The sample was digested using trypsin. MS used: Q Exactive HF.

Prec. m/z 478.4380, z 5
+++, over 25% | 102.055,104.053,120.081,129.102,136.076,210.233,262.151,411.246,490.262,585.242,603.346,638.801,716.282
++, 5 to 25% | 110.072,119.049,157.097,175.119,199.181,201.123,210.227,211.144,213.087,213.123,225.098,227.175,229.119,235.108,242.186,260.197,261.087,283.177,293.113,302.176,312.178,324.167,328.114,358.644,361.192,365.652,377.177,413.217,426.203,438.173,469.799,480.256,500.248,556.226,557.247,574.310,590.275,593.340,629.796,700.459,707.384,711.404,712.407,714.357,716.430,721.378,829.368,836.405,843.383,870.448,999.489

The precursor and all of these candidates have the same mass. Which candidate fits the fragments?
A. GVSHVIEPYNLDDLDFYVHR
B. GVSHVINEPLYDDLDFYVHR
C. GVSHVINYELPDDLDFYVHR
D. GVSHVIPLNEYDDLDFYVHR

Candidate C: GVSHVINYELPDDLDFYVHR. Matched b and y ions: 11 for A, 12 for B, 17 for C and 11 for D.

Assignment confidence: very high
Peak identities: 102.06 = imm(E); 110.07 = imm(H); 120.08 = imm(F); 129.10 = a2; 136.08 = imm(Y); 157.10 = b2; 175.12 = y1; 201.12 = int DL-CO; 211.14 = int LP; 213.09 = int PD; 225.10 = int SH; 229.12 = int DL; 293.11 = int YE; 312.18 = y2; 324.17 = int VSH; 328.11 = int PDD; 361.19 = y5^2; 411.25 = y3; 426.20 = y10^3; 480.26 = b5; 500.25 = b9^2; 556.23 = int PDDLD; 574.31 = y4; 590.28 = y9^2; 593.34 = b6; 629.80 = y10-H2O^2; 638.80 = y10^2; 707.38 = b7; 721.38 = y5; 836.41 = y6; 870.45 = b8; 999.49 = b9